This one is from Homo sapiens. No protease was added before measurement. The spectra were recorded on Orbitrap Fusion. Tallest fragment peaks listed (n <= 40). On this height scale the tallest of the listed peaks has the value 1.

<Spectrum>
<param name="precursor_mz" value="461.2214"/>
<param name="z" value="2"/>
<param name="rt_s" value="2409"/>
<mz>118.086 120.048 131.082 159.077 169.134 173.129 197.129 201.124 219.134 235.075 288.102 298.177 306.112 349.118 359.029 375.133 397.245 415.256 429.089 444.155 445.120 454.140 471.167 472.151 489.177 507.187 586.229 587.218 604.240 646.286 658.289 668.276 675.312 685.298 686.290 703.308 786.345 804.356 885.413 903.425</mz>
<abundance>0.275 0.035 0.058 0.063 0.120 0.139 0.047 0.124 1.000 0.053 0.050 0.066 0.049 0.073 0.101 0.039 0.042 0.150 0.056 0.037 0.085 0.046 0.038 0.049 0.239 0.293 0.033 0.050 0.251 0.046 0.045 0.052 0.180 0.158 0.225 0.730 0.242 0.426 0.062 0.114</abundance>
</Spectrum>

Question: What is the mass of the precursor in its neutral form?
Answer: The value is 920.428 Da, the product of (m/z − 1.00728) and 2.

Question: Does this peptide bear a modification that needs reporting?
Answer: Yes. Modification(s): oxidation on M3.

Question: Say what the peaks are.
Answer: y1 at 118.086, a2 at 131.082, b2 at 159.077, internal PV-CO at 169.134, internal PV at 197.129, y2-H2O at 201.124, y2 at 219.134, internal M(ox)S at 235.075, b3-H2O at 288.102, internal PVT at 298.177, b3 at 306.112, internal M(ox)SN at 349.118, b4-H2O at 375.133, y4-H2O at 397.245, y4 at 415.256, b5-H2O at 489.177, b5 at 507.187, b6-H2O at 586.229, b6-NH3 at 587.218, b6 at 604.240, a7 at 675.312, b7-H2O at 685.298, b7 at 703.308, b8-H2O at 786.345, b8 at 804.356

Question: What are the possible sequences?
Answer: GTM(ox)SNPVTV
Conf.: confident

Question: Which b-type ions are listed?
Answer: b2, b3, b5, b6, b7 and b8.

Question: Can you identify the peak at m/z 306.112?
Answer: Peak at m/z 306.112, assigned b3: the first 3 residues (GTM), charge 1+.

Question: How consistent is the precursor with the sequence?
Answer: Calculated m/z 461.2209 implies an error of +1.0 ppm.